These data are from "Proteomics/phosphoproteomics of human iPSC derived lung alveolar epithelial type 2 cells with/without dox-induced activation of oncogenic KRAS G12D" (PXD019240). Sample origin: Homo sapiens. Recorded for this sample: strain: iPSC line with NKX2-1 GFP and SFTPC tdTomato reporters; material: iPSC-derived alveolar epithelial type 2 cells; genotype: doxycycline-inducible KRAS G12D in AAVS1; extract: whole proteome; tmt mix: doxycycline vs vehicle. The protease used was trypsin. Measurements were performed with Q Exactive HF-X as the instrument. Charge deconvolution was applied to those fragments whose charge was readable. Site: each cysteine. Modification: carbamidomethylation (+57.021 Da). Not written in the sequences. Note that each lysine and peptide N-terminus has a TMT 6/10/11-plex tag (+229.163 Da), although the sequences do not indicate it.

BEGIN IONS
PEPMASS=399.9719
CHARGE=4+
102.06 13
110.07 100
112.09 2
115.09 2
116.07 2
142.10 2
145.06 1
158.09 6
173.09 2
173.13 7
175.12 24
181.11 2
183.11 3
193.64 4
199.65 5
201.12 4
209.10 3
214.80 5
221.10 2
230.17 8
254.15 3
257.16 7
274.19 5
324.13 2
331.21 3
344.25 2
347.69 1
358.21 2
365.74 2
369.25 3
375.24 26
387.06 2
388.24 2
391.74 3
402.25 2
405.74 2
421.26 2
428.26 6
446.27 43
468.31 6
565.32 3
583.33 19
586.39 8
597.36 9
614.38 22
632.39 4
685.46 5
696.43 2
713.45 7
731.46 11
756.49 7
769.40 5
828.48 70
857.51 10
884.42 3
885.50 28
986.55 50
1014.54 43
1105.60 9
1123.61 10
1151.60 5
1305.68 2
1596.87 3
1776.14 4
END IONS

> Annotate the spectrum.
y1 +R 175.12, y2 +V 274.19, y3 +T 375.24, y4 +A 446.27, y5 +H 583.33, y7 +GE 769.40, y8 +N[Deamidated] 884.42, b1++ +R 193.64, b3 +VE 614.38, b4 +V 713.45, b5 +N[Deamidated] 828.48, b6 +G 885.50, b7 +E 1014.54, b8 +H 1151.60, y1-NH3 158.09, y2-NH3 257.16, y3-NH3 358.21, y4-H2O 428.26, y5-H2O 565.32, y6-H2O++ 347.69, b2-NH3 468.31, b3-NH3 597.36, b4-NH3 696.43, b5-H2O++ 405.74, b10-H2O 1305.68, a3 586.39, a4 685.46, a6 857.51, a7 986.55, a8 1123.61, precursor 1596.87, internal AT 173.09, internal TV-CO 173.13, internal HA-CO 181.11, internal TV-H2O 183.11, internal TV 201.12, internal HA 209.10, internal GEH 324.13, imm E 102.06, imm H 110.07, imm R-NH3 112.09, intact tag 230.17

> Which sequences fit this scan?
RVEVN[Deamidated]GEHATVR [99%]

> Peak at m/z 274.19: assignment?
The annotation at m/z 274.19 is y2, which stands for the last 2 residues (VR), charge 1+.

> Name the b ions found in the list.
b1, b3, b4, b5, b6, b7 and b8.